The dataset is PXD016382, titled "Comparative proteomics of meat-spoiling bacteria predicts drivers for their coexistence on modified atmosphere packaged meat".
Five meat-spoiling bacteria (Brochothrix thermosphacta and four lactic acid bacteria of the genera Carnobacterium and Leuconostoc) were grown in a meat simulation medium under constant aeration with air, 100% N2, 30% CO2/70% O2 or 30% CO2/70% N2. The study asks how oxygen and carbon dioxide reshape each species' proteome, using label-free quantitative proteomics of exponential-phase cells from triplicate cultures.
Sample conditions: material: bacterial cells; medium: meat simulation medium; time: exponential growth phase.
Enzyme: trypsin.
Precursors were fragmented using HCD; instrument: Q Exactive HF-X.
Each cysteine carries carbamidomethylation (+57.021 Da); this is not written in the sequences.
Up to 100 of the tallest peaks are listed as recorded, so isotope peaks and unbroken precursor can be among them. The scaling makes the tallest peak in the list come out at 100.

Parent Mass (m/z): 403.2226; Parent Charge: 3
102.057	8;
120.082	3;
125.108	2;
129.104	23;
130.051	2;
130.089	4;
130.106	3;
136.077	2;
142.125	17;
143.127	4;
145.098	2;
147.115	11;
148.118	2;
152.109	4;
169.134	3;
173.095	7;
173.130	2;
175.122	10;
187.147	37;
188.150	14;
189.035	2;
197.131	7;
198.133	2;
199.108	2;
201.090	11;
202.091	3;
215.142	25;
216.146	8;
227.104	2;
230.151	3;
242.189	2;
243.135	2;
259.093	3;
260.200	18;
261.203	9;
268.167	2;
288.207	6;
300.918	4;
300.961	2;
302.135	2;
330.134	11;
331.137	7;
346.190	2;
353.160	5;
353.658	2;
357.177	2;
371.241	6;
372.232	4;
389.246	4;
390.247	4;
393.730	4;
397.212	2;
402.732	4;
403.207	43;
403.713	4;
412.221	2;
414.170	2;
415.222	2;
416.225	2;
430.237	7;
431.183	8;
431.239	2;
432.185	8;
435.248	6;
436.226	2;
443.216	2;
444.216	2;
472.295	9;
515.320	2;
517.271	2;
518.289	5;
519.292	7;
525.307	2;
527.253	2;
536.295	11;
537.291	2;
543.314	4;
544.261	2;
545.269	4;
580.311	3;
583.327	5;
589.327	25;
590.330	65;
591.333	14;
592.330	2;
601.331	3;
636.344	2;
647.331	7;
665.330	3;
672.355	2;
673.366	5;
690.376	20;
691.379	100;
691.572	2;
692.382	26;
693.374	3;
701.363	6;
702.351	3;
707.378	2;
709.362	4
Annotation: {"175.122": "y1", "288.207": "y2", "435.248": "y3", "536.295": "y4", "665.330": "y5", "230.151": "b2", "430.237": "b4", "543.314": "b5", "672.355": "b6", "517.271": "b9^2", "371.241": "y3-64", "472.295": "y4-64", "518.289": "y4-18", "647.331": "y5-18", "412.221": "b4-18", "525.307": "b5-18", "515.320": "a5", "397.212": "p-18^3", "102.057": "immonium E", "431.239": "b4 iso1"}
First choice: TKAELETM(ox)IR [fairly high]
Chemical formula: C50H90N14O18S
Theoretical neutral mass: 1206.6278 Da
Precursor error: +15.0 ppm
Matched intensity: 13%
Backbone bonds with an ion: 7 of 9
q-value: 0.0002
Observed mass: 1206.646 Da
Residues whose order the peaks leave open: T1-K2, A3-E4